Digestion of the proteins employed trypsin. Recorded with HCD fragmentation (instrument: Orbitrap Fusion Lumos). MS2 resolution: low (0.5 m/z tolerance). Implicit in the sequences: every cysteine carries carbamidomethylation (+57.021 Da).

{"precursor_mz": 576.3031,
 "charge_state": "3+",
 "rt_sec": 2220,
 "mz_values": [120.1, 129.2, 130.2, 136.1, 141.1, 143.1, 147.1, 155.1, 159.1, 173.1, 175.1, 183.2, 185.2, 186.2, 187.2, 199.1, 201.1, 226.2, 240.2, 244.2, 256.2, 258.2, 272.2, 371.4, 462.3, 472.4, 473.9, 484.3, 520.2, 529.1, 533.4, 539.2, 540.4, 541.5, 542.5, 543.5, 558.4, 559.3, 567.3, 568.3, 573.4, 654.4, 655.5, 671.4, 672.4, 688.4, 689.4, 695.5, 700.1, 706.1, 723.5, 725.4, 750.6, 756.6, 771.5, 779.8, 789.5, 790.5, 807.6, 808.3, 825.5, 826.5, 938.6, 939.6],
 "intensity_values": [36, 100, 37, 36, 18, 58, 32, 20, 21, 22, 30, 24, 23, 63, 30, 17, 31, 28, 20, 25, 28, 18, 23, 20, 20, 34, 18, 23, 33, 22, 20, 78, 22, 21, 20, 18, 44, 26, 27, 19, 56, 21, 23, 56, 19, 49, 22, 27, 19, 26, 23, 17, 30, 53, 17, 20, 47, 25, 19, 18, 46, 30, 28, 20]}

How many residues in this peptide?
A total of 16 residues.

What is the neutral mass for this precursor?
Multiplying (m/z − 1.00728) by 3 gives a neutral mass of 1725.887 Da.

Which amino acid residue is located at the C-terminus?
That is arginine (R).

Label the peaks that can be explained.
b2 186.2
y5 573.4
b6 671.4
y6 688.4
y7 789.5
b8 825.5
b5 558.4
y4 472.4
b10(2+) 520.2
b8+i 826.5
y1 175.1
b9 938.6
y7+i 790.5
y2 272.2
y10(2+) 529.1
y6+i 689.4
y3 371.4
b9+i 939.6
b6+i 672.4
y14(2+) or y7-H2O 771.5

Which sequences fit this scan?
KGEQDIPGLTDTTVPR
Estimated confidence: high

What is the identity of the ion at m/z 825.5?
The ion observed at m/z 825.5 is b8. It represents the first 8 residues (KGEQDIPG), charge 1+.

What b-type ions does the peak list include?
b2, b5, b6, b8, b9 and b10.

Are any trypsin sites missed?
n = 1; after K1.